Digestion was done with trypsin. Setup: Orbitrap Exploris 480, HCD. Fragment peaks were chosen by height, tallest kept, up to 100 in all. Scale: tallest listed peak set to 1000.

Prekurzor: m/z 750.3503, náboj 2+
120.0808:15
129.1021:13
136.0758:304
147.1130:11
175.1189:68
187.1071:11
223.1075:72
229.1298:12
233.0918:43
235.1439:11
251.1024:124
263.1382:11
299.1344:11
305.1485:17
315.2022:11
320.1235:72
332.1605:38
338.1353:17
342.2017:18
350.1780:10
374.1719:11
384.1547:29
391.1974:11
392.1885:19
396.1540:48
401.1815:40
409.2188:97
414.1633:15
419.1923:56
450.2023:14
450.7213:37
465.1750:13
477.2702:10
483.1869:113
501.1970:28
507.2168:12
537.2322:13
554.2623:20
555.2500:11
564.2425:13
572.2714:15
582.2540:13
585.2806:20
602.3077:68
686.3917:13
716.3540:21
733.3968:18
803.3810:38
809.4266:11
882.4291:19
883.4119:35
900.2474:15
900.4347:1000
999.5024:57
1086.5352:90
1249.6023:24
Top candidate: YSYSVPSNPAC[Carbamidomethyl]VR (confidence 0.99)
PTMs: carbamidomethylation on C11
Molecular formula: C65H98N18O21S
Monoisotopic mass: 1498.6875 Da
Bond coverage: 8 of 12
Measured neutral mass: 1498.686 Da
Peak annotations:
  175.1189 y1
  602.3077 y5
  716.3540 y6
  803.3810 y7
  900.4347 y8
  450.7213 y8^2
  999.5024 y9
  1086.5352 y10
  1249.6023 y11
  251.1024 b2
  414.1633 b3
  501.1970 b4
  585.2806 y5-NH3
  882.4291 y8-H2O
  883.4119 y8-NH3
  233.0918 b2-H2O
  396.1540 b3-H2O
  483.1869 b4-H2O
  582.2540 b5-H2O
  223.1075 a2
  187.1071 internal SV
  299.1344 internal PSN
  320.1235 internal SYS-H2O
  338.1353 internal SYS
  136.0758 immonium Y